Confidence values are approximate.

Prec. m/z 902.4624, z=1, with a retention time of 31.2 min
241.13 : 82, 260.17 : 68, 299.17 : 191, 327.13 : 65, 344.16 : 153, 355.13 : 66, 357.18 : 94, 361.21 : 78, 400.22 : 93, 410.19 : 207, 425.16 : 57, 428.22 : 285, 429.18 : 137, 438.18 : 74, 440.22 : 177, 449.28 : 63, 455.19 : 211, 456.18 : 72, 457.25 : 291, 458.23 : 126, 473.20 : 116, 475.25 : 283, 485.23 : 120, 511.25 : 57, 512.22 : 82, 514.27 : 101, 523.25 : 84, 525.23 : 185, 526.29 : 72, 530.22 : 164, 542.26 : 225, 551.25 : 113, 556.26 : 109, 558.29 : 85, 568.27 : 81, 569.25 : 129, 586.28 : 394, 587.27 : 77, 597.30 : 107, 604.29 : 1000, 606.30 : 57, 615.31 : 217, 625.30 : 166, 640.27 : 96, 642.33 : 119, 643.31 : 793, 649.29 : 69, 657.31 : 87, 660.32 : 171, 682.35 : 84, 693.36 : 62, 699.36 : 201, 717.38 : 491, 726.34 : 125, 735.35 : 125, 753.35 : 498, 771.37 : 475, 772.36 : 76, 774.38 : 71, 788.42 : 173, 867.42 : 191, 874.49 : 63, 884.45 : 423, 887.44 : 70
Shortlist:
#1 NAIEGGTQL (99%)
Modified residues: none; Share of listed intensity explained: 65%; Bonds covered: 8 of 8; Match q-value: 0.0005; Protein's organism: Homo sapiens
Peak annotations: 260.17 is y2 | 299.17 is b3 | 344.16 is GGTQ internal | 357.18 is IEGG internal | 361.21 is y3 | 400.22 is y4-H2O | 428.22 is b4 | 457.25 is y5-H2O | 475.25 is y5 | 485.23 is b5 | 514.27 is a6 | 525.23 is b6-NH3 | 542.26 is b6 | 586.28 is y6-H2O | 587.27 is y6-NH3 | 604.29 is y6 | 615.31 is a7 | 625.30 is b7-H2O | 643.31 is b7 | 699.36 is y7-H2O | 717.38 is y7 | 753.35 is b8-H2O | 771.37 is b8 | 772.36 is b8 13C | 788.42 is y8 | 884.45 is prec-H2O

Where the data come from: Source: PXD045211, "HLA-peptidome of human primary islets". The sample material stems from Homo sapiens. Sample conditions: material: pancreatic islets; clinical group: non-diabetic donor; treatment: none (untreated); extract: HLA class I-bound peptides (W6/32 immunoprecipitation). There was no protease digestion in this experiment. Recorded on timsTOF SCP.